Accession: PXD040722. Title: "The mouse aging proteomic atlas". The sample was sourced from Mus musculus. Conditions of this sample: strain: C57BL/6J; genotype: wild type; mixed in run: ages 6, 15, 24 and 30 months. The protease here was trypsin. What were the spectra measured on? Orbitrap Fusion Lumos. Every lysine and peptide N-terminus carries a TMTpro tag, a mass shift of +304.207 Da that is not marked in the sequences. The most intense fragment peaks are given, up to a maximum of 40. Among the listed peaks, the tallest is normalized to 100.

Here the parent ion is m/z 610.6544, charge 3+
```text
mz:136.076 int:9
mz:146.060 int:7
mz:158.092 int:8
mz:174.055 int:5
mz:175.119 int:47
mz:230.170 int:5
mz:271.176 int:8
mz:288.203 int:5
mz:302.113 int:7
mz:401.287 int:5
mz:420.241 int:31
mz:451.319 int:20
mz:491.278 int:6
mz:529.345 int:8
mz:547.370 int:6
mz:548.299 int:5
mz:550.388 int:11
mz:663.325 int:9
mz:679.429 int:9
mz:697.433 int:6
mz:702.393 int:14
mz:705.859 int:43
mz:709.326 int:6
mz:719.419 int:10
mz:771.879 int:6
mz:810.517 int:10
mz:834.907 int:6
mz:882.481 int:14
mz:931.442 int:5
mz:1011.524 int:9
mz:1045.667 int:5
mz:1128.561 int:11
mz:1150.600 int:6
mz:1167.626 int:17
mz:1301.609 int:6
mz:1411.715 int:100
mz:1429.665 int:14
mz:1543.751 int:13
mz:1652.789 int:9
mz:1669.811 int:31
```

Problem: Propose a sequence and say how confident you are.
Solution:
  DAGDREYW[Trp->Kynurenin]QLLR 90%

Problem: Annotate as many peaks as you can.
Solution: 136.076 [Y immonium], 158.092 [y1-NH3], 175.119 [y1], 271.176 [y2-NH3], 288.203 [y2], 401.287 [y3], 420.241 [b1], 491.278 [b2], 529.345 [y4], 548.299 [b3], 663.325 [b4], 702.393 [y5-NH3], 705.859 [y11^2], 719.419 [y5], 771.879 [b10^2], 882.481 [y6], 931.442 [b6-NH3], 1011.524 [y7], 1150.600 [y8-NH3], 1167.626 [y8], 1301.609 [b8], 1429.665 [b9]